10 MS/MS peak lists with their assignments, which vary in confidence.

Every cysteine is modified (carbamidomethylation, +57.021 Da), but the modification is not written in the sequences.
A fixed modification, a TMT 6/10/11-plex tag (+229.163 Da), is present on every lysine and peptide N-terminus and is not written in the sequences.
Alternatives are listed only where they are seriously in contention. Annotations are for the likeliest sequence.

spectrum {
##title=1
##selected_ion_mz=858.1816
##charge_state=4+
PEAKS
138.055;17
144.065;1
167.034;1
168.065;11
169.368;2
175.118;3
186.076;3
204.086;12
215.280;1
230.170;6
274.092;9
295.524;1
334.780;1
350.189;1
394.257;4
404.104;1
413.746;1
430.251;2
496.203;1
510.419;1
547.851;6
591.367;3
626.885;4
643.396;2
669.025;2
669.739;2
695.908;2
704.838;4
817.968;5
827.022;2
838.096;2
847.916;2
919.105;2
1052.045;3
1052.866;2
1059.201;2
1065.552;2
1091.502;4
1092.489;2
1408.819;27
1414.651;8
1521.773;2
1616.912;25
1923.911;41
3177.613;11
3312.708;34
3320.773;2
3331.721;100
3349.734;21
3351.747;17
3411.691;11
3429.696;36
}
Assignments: [(175.12, "y1 +R"), (1091.50, "y11"), (1414.65, "y14 +PPE"), (1923.91, "y18"), (430.25, "b2 +AE"), (394.26, "b3++ +K"), (547.85, "b6++ +PPL"), (591.37, "b7++ +S"), (626.89, "b8++ +A"), (1408.82, "b10-H3PO4"), (3429.70, "prec"), (230.17, "intact tag")]
Leading candidate: AEKPPLSASS(ph)PQQRPPEPETGESAGTSR
Estimated confidence: moderate
Not ruled out: AEKPPLSAS(ph)SPQQRPPEPETGESAGTSR, very low
Positional isomers that this scan does not fully resolve.

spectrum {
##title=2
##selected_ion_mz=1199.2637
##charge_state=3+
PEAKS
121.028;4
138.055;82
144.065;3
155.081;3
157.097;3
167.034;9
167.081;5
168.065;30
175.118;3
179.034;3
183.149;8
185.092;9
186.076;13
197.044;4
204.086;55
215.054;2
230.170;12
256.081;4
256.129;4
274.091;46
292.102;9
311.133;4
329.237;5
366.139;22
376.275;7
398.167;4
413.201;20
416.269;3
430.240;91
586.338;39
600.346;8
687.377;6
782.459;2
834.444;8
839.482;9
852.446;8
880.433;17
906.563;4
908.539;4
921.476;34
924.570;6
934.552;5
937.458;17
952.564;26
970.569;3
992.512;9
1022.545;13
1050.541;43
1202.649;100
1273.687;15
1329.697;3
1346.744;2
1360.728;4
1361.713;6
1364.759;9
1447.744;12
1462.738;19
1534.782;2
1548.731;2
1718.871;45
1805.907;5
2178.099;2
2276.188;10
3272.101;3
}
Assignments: [(175.12, "y1 +R"), (430.24, "y4 +PGT"), (600.35, "y6 +GI"), (687.38, "y7 +S"), (834.44, "y8 +F"), (921.48, "y9 +S"), (992.51, "y10 +A"), (1202.65, "y12 +PL"), (1273.69, "y13 +A"), (1360.73, "y14 +S"), (1447.74, "y15 +S"), (1534.78, "y16 +S"), (1718.87, "y18 +PS"), (1805.91, "y19 +S"), (329.24, "b1 +V"), (416.27, "b2 +S"), (880.43, "b6"), (937.46, "b7 +G"), (1050.54, "b8 +L"), (1462.74, "b12"), (586.34, "b4-H3PO4"), (782.46, "b6-H3PO4"), (839.48, "b7-H3PO4"), (952.56, "b8-H3PO4"), (1329.70, "b11-H2O"), (1364.76, "b12-H3PO4"), (852.45, "a6"), (1022.55, "a8"), (155.08, "int(PG)"), (157.10, "int(VG)"), (167.08, "int(PS-H2O)"), (185.09, "int(PS)"), (256.13, "int(SAP)"), (413.20, "int(PSID)"), (230.17, "intact tag")]
Leading candidate: VSTS(ph)PVGLPSIDPSGSSPSSSSAPLASFSGIPGTR
Estimated confidence: high
Not ruled out: VST(ph)SPVGLPSIDPSGSSPSSSSAPLASFSGIPGTR, very low
Positional isomers that this scan does not fully resolve.

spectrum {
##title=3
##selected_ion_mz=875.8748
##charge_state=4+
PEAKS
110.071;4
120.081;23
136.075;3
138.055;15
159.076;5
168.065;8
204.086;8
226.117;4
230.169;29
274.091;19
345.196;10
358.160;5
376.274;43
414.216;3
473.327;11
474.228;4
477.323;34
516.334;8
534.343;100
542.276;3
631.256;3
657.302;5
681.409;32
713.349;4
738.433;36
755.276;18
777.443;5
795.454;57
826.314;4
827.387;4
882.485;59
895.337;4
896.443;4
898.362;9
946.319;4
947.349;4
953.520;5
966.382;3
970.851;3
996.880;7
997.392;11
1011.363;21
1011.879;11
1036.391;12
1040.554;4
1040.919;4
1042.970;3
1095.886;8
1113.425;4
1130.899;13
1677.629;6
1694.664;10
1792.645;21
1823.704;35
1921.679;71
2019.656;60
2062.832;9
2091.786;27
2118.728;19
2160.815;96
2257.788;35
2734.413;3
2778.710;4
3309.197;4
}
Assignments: [(376.27, "y1 +K"), (477.32, "y2 +T"), (534.34, "y3 +G"), (681.41, "y4 +F"), (738.43, "y5 +G"), (795.45, "y6 +G"), (882.49, "y7 +S"), (953.52, "y8 +A"), (1040.55, "y9 +S"), (345.20, "b1 +D"), (755.28, "b4 +S(ph)QD"), (826.31, "b5 +A"), (1113.43, "b8 +SAE"), (2019.66, "b15"), (2118.73, "b16 +V"), (516.33, "y3-H2O"), (777.44, "y6-H2O"), (414.22, "b2-H3PO4"), (542.28, "b3-H3PO4"), (657.30, "b4-H3PO4"), (895.34, "b6-H2O"), (1677.63, "b13-H3PO4"), (1792.65, "b14-H3PO4"), (1921.68, "b15-H3PO4"), (2091.79, "b17-H3PO4"), (159.08, "int(AS)"), (110.07, "imm(H)"), (120.08, "imm(F)"), (230.17, "intact tag")]
Leading candidate: DS(ph)QDASAEQS(ph)DHDDEVASLASASGGFGTK
Estimated confidence: moderate
Not ruled out: DS(ph)QDAS(ph)AEQSDHDDEVASLASASGGFGTK, very low
Positional isomers that this scan does not fully resolve.

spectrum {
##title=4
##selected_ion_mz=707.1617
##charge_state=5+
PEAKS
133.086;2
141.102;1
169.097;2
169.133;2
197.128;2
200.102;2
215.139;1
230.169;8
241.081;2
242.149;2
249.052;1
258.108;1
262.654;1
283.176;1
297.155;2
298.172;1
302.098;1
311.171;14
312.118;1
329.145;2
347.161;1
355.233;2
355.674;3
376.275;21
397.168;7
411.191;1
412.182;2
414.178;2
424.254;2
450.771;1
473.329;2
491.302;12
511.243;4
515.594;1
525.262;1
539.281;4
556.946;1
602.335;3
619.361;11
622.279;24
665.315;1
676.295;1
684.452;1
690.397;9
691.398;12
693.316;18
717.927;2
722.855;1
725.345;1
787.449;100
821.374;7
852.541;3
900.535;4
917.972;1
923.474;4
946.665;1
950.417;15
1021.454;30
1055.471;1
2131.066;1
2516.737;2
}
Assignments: [(376.28, "y1 +K"), (491.30, "y2 +D"), (619.36, "y3 +Q"), (690.40, "y4 +A"), (787.45, "y5 +P"), (900.54, "y6 +L"), (450.77, "y6++"), (397.17, "b1 +S(ph)"), (622.28, "b3 +PQ"), (693.32, "b4 +A"), (821.37, "b5 +Q"), (950.42, "b6 +E"), (1021.45, "b7 +A"), (602.34, "y3-NH3"), (676.30, "b4-NH3"), (923.47, "b7-H3PO4"), (141.10, "int(AP-CO)"), (169.10, "int(AP)"), (169.13, "int(PV-CO)"), (197.13, "int(PV)"), (200.10, "int(QA)"), (215.14, "int(LT)"), (242.15, "int(IQ)"), (258.11, "int(QE)"), (297.16, "int(PQA)"), (302.10, "int(DEG)"), (311.17, "int(PVN)"), (329.15, "int(AQE)"), (355.23, "int(IQL)"), (412.18, "int(PAQD)"), (424.25, "int(PVNI)"), (539.28, "int(PVNID)"), (230.17, "intact tag")]
Leading candidate: S(ph)PQAQEAPVNIDEGLTGCTIQLLPAQDK
Estimated confidence: high

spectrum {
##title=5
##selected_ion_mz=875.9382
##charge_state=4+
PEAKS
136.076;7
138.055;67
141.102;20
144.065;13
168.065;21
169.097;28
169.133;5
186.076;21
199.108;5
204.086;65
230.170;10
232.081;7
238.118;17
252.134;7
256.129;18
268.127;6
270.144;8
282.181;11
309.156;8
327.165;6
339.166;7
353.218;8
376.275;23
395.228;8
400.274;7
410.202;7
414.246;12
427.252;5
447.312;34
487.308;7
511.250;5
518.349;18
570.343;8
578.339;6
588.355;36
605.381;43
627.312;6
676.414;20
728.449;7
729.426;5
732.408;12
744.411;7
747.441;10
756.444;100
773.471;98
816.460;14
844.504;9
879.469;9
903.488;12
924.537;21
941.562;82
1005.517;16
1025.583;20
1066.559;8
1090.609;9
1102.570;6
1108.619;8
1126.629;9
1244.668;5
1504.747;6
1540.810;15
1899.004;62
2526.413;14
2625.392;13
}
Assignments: [(414.25, "y4"), (729.43, "y7 +TTL"), (816.46, "y8 +S"), (903.49, "y9 +S"), (1066.56, "y10 +Y"), (1899.00, "y18"), (588.36, "b4"), (732.41, "b6 +SG"), (879.47, "b7 +F"), (570.34, "b4-H2O"), (1005.52, "b9-H3PO4"), (1102.57, "b10-H3PO4"), (1504.75, "b14-H3PO4"), (136.08, "imm(Y)"), (230.17, "intact tag")]
Leading candidate: TSLGSGFGS(ph)PSVTDPRPLNPSAYSSTTLPAAR
Estimated confidence: moderate

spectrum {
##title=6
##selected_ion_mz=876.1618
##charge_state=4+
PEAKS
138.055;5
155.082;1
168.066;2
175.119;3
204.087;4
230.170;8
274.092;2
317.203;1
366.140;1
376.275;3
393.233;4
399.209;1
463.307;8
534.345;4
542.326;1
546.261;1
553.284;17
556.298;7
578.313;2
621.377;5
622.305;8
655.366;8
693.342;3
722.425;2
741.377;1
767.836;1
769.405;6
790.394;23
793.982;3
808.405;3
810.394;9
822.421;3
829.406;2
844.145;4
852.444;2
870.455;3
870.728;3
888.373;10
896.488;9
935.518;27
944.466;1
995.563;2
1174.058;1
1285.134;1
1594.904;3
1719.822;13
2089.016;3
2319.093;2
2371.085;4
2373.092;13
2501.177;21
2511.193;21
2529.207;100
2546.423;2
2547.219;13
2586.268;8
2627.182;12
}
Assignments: [(175.12, "y1 +R"), (399.21, "y3 +SH"), (553.28, "y5 +PG"), (888.37, "y8 +PAS(ph)"), (393.23, "b1 +Y"), (556.30, "b2 +Y"), (655.37, "b3 +V"), (769.41, "b4 +N"), (870.46, "b5 +T"), (1174.06, "b18++"), (2501.18, "b20 +PG"), (622.31, "y6-H3PO4"), (693.34, "y7-H3PO4"), (790.39, "y8-H3PO4"), (2089.02, "y20-H3PO4"), (852.44, "b5-H2O"), (230.17, "intact tag")]
Leading candidate: YYVNTTTNETTWERPSSSPGIPAS(ph)PGSHR
Estimated confidence: very high

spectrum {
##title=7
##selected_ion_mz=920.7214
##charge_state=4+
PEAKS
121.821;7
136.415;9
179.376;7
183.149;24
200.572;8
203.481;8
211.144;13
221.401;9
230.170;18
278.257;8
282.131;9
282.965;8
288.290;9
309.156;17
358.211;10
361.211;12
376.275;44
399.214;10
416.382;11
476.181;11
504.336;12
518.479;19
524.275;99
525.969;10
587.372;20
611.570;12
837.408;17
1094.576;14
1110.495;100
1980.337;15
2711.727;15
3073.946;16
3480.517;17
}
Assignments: [(376.28, "y1 +K"), (504.34, "y2 +Q"), (361.21, "b1 +M"), (524.28, "b2 +Y"), (837.41, "b5 +PTD"), (1110.50, "b8 +DSA"), (587.37, "y3-CH4SO"), (183.15, "int(PL-CO)"), (211.14, "int(PL)"), (358.21, "int(PLF)"), (476.18, "int(QEAM(ox))"), (230.17, "intact tag")]
Leading candidate: MYPTDDSAPLPAGTLDQPLFEVIQEAM(ox)QK
Estimated confidence: low

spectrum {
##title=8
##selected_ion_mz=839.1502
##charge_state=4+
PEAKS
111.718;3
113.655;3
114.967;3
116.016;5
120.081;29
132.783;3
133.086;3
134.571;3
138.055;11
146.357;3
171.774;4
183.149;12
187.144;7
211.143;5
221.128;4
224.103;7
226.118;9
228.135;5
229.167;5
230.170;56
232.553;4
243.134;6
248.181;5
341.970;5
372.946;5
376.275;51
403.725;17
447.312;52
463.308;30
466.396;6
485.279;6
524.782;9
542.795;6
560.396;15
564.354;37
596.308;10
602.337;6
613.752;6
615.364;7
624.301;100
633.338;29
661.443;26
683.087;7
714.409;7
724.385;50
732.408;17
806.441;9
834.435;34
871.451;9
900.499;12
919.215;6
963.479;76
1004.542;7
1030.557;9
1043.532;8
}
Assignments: [(376.28, "y1 +K"), (463.31, "y2 +S"), (564.35, "y3 +T"), (724.39, "y4 +C"), (871.45, "y5 +F"), (1043.53, "y7 +AT"), (624.30, "b3 +SFC"), (834.44, "b5 +PI"), (963.48, "b6 +E"), (596.31, "a3"), (806.44, "a5"), (183.15, "int(PI-CO)"), (211.14, "int(PI)"), (226.12, "int(PGA)"), (228.14, "int(LN)"), (243.13, "int(IE)"), (120.08, "imm(F)"), (230.17, "intact tag")]
Leading candidate: SFCPIELNINGS(ph)PGAESDLATFCTSK
Estimated confidence: moderate
Not ruled out: SFCPIELNINGSPGAES(ph)DLATFCTSK, very low
Positional isomers that this scan does not fully resolve.

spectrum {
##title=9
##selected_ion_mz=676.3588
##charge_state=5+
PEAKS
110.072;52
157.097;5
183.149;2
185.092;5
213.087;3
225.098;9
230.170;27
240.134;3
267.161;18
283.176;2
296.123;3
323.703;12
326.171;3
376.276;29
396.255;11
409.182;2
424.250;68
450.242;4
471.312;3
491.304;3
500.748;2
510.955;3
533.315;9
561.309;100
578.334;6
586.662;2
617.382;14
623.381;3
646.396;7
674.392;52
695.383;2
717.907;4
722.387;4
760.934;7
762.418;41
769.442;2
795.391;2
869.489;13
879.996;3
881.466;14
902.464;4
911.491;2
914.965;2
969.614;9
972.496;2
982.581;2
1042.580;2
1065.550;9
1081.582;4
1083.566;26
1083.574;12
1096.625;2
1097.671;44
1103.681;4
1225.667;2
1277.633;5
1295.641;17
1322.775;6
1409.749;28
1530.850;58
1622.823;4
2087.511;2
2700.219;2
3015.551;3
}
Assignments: [(376.28, "y1 +K"), (491.30, "y2 +D"), (578.33, "y3 +S"), (762.42, "y5 +SP"), (450.24, "y6++ +H"), (1083.57, "y8 +PS"), (1295.64, "y10 +PD"), (424.25, "b2 +GH"), (561.31, "b3 +H"), (674.39, "b4 +L"), (586.66, "b12+++"), (881.47, "y6-H2O"), (1065.55, "y8-H2O"), (1277.63, "y10-H2O"), (1081.58, "b16-H2O++"), (396.26, "a2"), (533.32, "a3"), (646.40, "a4"), (157.10, "int(PS-CO)"), (185.09, "int(PS)"), (213.09, "int(DP)"), (225.10, "int(SH)"), (326.17, "int(PLD)"), (409.18, "int(PSHS)"), (110.07, "imm(H)"), (230.17, "intact tag")]
Leading candidate: GHHLPSENLGKEPLDPDPSHSPSDK
Estimated confidence: high

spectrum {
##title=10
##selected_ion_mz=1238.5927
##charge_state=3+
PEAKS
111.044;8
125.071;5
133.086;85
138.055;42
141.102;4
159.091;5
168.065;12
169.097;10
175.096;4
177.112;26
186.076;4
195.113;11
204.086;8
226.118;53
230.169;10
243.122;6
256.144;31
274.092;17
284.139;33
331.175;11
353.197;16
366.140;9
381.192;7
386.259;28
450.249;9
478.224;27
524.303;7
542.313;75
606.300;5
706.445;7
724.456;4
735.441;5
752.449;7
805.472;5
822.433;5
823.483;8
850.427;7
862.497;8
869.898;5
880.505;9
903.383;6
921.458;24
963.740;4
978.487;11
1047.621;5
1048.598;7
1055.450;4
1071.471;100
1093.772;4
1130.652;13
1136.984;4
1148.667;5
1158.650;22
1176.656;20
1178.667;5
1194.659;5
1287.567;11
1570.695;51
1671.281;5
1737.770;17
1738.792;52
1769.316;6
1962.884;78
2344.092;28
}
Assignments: [(478.22, "y4"), (903.38, "y7 +FYD"), (1071.47, "y9 +PA"), (1737.77, "y15"), (1962.88, "y17 +PQ"), (386.26, "b2 +GV"), (850.43, "b6"), (921.46, "b7 +A"), (978.49, "b8 +G"), (542.31, "b4-H3PO4"), (752.45, "b6-H3PO4"), (823.48, "b7-H3PO4"), (880.51, "b8-H3PO4"), (1048.60, "b10-H3PO4"), (1176.66, "b11-H3PO4"), (822.43, "a6"), (226.12, "int(AGP)"), (381.19, "int(PPW)"), (606.30, "int(PPWPQ)"), (159.09, "imm(W)"), (230.17, "intact tag")]
Leading candidate: GVSS(ph)PIAGPAQPPPWPQPAPWSQPAFYDSSER
Estimated confidence: moderate
Not ruled out: GVS(ph)SPIAGPAQPPPWPQPAPWSQPAFYDSSER, very low
Positional isomers that this scan does not fully resolve.

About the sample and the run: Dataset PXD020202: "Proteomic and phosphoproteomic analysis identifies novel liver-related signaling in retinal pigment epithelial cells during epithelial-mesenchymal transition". Sample from Homo sapiens. The study examines early signaling and protein abundance changes during epithelial-mesenchymal transition of human induced pluripotent stem cell-derived retinal pigment epithelium monolayers. EMT was induced by enzymatic dissociation or by co-treatment with TGF-beta and TNF-alpha, and the proteome and phosphoproteome were measured at 1 hour and 12 hours. Ten samples were multiplexed with TMT 10-plex. Proteolysis: trypsin. Note that the instrument was Q Exactive. Fragments with a clear isotope pattern were recalculated as singly charged ions.